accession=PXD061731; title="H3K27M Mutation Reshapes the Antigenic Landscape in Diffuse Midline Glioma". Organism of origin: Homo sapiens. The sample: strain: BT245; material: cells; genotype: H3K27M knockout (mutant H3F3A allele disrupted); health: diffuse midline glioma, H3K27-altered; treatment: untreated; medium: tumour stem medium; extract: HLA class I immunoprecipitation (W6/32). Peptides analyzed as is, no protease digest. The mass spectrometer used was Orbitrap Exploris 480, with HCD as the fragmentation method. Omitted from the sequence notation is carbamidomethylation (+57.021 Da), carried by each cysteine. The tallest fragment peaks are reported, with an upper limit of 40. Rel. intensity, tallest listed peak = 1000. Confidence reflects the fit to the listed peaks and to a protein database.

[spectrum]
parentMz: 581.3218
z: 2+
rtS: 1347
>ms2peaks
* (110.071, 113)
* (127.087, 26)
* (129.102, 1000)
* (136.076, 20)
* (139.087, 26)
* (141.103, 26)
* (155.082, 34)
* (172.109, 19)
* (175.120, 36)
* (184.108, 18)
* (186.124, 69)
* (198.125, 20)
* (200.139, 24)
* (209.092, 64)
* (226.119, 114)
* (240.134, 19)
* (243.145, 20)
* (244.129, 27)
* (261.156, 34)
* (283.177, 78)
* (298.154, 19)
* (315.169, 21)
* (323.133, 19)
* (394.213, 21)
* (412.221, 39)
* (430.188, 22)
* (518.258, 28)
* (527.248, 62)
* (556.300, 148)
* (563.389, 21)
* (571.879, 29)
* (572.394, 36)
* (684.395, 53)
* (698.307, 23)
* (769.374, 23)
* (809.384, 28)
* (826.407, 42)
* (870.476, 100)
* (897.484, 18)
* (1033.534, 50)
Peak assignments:
175.120	y1 +R
556.300	y4 +PFH
684.395	y5 +K
870.476	y6 +W
1033.534	y7 +Y
110.071	imm H
136.076	imm Y
Candidate peptides: {"KYWKPFHR": 0.99}
Modified residues: none; Molecular formula: C58H80N16O10; Error: +4.1 ppm